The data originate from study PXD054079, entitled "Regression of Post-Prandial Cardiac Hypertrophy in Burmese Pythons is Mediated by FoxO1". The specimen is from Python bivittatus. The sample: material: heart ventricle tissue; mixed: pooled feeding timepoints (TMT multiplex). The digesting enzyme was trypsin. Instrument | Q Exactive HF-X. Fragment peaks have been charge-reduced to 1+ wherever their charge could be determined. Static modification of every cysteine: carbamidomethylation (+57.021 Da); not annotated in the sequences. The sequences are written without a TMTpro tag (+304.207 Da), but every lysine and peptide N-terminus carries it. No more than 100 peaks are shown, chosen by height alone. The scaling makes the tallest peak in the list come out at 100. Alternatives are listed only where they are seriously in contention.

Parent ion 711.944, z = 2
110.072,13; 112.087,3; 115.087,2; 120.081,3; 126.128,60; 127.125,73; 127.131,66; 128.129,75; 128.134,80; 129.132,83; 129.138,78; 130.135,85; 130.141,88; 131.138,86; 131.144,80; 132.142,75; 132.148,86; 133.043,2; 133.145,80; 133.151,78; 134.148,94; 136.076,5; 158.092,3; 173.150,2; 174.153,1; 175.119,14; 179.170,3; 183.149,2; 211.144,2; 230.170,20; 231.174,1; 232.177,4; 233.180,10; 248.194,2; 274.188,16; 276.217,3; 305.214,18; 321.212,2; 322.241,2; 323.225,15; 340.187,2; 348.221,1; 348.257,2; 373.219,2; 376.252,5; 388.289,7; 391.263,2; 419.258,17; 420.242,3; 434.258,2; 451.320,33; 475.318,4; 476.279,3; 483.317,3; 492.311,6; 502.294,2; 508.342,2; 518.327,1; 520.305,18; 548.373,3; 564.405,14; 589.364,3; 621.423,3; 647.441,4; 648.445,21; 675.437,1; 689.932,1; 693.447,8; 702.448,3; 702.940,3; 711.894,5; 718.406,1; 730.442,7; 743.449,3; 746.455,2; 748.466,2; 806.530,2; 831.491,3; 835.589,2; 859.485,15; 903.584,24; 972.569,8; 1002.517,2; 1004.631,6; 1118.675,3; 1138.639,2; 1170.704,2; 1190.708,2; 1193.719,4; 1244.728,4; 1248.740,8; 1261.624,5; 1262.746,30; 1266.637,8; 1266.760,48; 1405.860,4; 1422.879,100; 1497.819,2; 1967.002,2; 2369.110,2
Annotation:
1422.879	precursor
134.148	reporter
130.141	reporter
132.148	reporter
131.138	reporter
130.135	reporter
129.132	reporter
128.134	reporter
131.144	reporter
133.145	reporter
133.151	reporter
129.138	reporter
132.142	reporter
128.129	reporter
127.125	reporter
127.131	reporter
126.128	reporter
451.320	y1
903.584	y5
305.214	intact tag
520.305	b2
419.258	b1
859.485	b5
564.405	y2
972.569	b6
693.447	y3
730.442	b4
492.311	a2
1004.631	y6
702.940	precursor-H2O++
702.448	a4
589.364	a3
831.491	a5
806.530	y4
391.263	a1
502.294	b2-H2O
340.187	int PLE
675.437	y3-H2O
Top hit: NTPLELK
Confidence in the match: high, 99%
Calculated monoisotopic mass: 1421.8739 Da
Matched intensity: 82%
Bonds covered: 6 of 6
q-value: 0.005
Protein match: 5'-3' exonuclease PLD3 (PLD3, A0A9F2R1S4)
Residues: 309-315
Protein's organism: Python bivittatus
Precursor neutral mass: 1421.873 Da
Stretches of unproven order: none